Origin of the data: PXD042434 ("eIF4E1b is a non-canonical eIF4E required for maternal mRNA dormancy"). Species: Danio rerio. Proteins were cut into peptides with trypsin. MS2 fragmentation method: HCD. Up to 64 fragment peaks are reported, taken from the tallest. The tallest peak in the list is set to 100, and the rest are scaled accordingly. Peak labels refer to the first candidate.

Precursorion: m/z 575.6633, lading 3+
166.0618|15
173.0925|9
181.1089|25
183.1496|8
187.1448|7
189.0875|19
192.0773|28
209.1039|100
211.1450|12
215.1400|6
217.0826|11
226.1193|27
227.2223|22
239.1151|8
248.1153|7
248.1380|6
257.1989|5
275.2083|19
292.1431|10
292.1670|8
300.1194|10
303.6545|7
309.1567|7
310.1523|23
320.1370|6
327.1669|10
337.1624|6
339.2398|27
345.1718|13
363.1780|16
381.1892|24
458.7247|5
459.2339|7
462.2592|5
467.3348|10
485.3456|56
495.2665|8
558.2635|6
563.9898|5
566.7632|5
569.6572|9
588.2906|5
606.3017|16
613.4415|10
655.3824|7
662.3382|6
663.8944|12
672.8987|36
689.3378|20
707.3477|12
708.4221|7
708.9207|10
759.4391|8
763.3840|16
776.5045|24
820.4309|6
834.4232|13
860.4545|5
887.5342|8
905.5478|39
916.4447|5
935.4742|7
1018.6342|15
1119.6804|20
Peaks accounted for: [(275.2083, "y2"), (485.3456, "y4"), (613.4415, "y5"), (776.5045, "y6"), (905.5478, "y7"), (1018.6342, "y8"), (1119.6804, "y9"), (672.8987, "y11 2+"), (708.4221, "y12 2+"), (209.1039, "b2"), (310.1523, "b3"), (381.1892, "b4"), (606.3017, "b6"), (303.6545, "b6 2+"), (707.3477, "b7"), (820.4309, "b8"), (257.1989, "y2-H2O"), (467.3348, "y4-H2O"), (887.5342, "y7-H2O"), (663.8944, "y11-H2O 2+"), (292.1431, "b3-H2O"), (363.1780, "b4-H2O"), (588.2906, "b6-H2O"), (689.3378, "b7-H2O"), (345.1718, "b7-H2O 2+"), (181.1089, "a2"), (569.6572, "prec-H2O 3+"), (173.0925, "int. TA"), (183.1496, "int. PI-CO"), (187.1448, "int. TL-CO"), (211.1450, "int. PI"), (215.1400, "int. TL"), (226.1193, "int. PQ"), (239.1151, "int. HT"), (292.1670, "int. YK"), (309.1567, "int. PQT-H2O"), (327.1669, "int. PQT"), (339.2398, "int. KPI"), (708.9207, "y12 2+ isotope")]
Peptide call: AHTAPQTLEYKPIKK
Est. probability: 99%
Elemental formula: C79H129N21O22 | Mass error: +3.5 ppm | Matched intensity: 74% | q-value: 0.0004 | Protein: Pyruvate carboxylase (pcxa, A0A0R4IFJ4) | Residues: 27-41 | Protein's organism: Danio rerio | Specificity: one end was not made by the enzyme